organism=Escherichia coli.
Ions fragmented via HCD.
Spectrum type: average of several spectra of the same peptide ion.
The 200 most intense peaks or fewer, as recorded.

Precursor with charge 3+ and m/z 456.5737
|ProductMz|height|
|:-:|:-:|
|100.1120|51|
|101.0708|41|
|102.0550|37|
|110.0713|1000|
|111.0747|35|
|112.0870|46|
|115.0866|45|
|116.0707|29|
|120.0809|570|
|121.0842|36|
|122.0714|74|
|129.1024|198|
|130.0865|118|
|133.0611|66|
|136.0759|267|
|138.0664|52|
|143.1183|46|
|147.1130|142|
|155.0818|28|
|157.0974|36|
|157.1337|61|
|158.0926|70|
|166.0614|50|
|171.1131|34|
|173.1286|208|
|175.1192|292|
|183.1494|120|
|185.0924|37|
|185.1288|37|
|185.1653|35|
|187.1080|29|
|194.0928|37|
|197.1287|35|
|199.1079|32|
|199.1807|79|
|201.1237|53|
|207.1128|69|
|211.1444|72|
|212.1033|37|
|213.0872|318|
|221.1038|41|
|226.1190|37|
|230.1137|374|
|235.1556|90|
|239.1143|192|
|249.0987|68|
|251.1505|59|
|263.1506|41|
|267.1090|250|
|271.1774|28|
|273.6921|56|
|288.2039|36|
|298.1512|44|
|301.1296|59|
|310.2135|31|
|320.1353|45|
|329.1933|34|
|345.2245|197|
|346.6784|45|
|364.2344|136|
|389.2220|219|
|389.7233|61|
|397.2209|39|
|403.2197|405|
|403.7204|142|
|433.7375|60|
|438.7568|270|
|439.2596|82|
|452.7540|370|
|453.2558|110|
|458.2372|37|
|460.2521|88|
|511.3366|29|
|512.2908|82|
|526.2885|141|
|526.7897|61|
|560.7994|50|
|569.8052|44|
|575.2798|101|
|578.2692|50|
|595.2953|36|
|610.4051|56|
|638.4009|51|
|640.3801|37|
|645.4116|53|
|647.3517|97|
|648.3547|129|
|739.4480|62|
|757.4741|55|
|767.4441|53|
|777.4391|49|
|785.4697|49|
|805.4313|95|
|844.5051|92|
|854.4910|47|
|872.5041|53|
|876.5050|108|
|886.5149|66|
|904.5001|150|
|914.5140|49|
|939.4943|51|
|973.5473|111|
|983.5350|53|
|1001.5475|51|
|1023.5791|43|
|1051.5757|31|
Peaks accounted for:
133.0611,y1
230.1137,y2
267.1090,b2
595.2953,b5
298.1512,b5^2+
346.6784,b6^2+
805.4313,b7
403.2197,b7^2+
904.5001,b8
452.7540,b8^2+
1051.5757,b9
526.2885,b9^2+
569.8052,b10^2+
212.1033,y2-H2O
213.0872,y2-NH3
249.0987,b2-H2O
320.1353,b3-H2O
578.2692,b5-NH3
560.7994,b10-H2O^2+
239.1143,a2
777.4391,a7
876.5050,a8
1023.5791,a9
157.0974,int. SP-CO
183.1494,int. PL-CO
185.0924,int. SP
211.1444,int. PL
310.2135,int. PLV
329.1933,int. ATR
458.2372,int. EATR
102.0550,immonium E
110.0713,immonium H
112.0870,immonium R-NH3
120.0809,immonium F
111.0747,immonium H isotope
121.0842,immonium F isotope
403.7204,b7^2+ isotope
453.2558,b8^2+ isotope
526.7897,b9^2+ isotope
Top candidate: HEATRPLVFSPN
Match confidence: 0.99
Chemical formula: C61H94N18O18
Cleavages seen: 8 of 11
From protein: Chain length determinant protein (wzzB, P76372)
Residues: 243-254